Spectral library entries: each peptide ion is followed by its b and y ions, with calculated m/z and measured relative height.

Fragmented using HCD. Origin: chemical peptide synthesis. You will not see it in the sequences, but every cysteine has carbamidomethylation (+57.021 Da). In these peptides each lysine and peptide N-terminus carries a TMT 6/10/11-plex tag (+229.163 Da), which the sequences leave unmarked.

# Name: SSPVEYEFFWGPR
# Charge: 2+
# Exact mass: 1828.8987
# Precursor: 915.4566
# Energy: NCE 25
# mz int Annotation
175.1190 110 y1
317.2022 579 b1
329.1932 190 y3
404.2343 999 b2
515.2725 120 y4
600.3555 130 b4
662.3409 80 y5
729.3980 509 b5
809.4093 529 y6
892.4614 190 b6
938.4519 90 y7
1021.5040 649 b7
1101.5153 509 y8
1168.5724 190 b8
1426.6790 919 y11
1501.7201 260 b10
1513.7111 539 y12
1558.7416 160 b11

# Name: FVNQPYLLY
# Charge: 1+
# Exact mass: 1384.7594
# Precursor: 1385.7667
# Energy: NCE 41
# mz int Annotation
295.1652 10 y2
377.2386 999 b1
476.3070 460 b2
590.3500 619 b3
718.4086 330 b4
815.4613 30 b5
978.5247 30 b6

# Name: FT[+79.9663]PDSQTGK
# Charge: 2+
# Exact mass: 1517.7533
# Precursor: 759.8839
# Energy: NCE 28
# mz int Annotation
376.2757 60 y1
377.2386 110 b1
433.2972 60 y2
534.3448 70 y3
558.2526 420 b2
662.4034 40 y4
749.4355 280 y5
770.3323 110 b4
864.4624 10 y6
961.5152 999 y7

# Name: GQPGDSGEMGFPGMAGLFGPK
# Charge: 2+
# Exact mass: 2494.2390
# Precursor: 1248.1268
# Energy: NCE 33
# mz int Annotation
287.1917 220 b1
376.2757 559 y1
415.2502 999 b2
473.3285 669 y2
530.3500 879 y3
569.3245 90 b4
677.4184 529 y4
684.3514 959 b5
771.3834 90 b6
790.5024 90 y5
847.5239 270 y6
918.5610 220 y7
957.4475 200 b8
1041.0054 80 y19^2+
1049.6016 90 y8
1088.4880 160 b9
1145.5094 170 b10
1203.6758 709 y10
1292.5779 370 b11
1407.7656 90 y12